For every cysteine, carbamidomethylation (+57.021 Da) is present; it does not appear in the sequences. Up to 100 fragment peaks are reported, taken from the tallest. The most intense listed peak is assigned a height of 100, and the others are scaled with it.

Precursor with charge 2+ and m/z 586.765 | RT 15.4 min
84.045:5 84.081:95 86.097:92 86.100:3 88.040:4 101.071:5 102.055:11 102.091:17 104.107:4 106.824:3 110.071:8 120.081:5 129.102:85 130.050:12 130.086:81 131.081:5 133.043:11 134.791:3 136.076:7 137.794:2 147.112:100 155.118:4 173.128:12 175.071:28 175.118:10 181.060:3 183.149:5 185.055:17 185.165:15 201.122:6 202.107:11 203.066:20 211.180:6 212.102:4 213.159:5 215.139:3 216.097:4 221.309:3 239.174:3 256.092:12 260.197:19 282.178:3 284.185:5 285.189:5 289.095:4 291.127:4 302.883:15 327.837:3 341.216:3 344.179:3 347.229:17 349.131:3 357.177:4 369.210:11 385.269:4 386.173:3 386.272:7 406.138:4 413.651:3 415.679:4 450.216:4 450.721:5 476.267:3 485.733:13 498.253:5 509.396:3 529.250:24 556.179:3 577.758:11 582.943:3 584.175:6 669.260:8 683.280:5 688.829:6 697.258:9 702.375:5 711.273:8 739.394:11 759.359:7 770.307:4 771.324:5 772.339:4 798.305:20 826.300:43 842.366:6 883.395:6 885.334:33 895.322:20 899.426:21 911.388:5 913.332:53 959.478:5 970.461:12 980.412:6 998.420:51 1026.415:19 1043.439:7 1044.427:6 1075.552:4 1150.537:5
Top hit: not identified
Measured neutral mass: 1171.515 Da

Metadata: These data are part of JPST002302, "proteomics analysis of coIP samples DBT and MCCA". The sample derives from Mus musculus. The sample: treatment: anti-MCCA antibody pull-down. Protease: trypsin. Acquisition details: instrument Q Exactive, fragmentation HCD.